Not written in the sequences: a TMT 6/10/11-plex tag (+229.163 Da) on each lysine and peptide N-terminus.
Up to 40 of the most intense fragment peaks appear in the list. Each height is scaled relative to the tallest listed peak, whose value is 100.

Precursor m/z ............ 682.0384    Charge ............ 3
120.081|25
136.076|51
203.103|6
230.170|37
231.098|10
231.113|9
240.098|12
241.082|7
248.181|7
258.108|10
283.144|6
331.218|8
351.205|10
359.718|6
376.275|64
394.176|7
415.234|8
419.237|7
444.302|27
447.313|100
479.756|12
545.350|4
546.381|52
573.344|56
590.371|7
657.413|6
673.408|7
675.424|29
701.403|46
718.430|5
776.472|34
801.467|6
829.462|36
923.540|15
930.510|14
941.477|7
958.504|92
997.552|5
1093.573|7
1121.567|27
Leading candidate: TLEQQEYFTEVAK (99%)
Calculated mass: 2043.0930 Da
Precursor error: +0.2 ppm
Bond coverage: 12 of 12
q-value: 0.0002
Organism: Drosophila melanogaster
Stretches of unproven order: none
Peaks accounted for:
120.081  F immonium
136.076  Y immonium
203.103  internal TE-CO
230.170  intact tag
231.098  internal TE
240.098  internal EQ-H2O
258.108  internal EQ
331.218  b1
376.275  y1
444.302  b2
447.313  y2
545.350  a3
546.381  y3
573.344  b3
657.413  y4-H2O
673.408  a4
675.424  y4
701.403  b4
776.472  y5
801.467  a5
829.462  b5
923.540  y6
930.510  a6
941.477  b6-NH3
958.504  b6
1093.573  a7
1121.567  b7

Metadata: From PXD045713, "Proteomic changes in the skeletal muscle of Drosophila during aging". Sample: Drosophila melanogaster. Conditions of this sample: run type: fraction series; strain: w1118; material: thorax (skeletal muscle), male; mixed conditions: age 1 week and 8 weeks; fraction: 12. Digestion of the proteins employed trypsin. Fragment spectra were generated by HCD and measured on Orbitrap Fusion.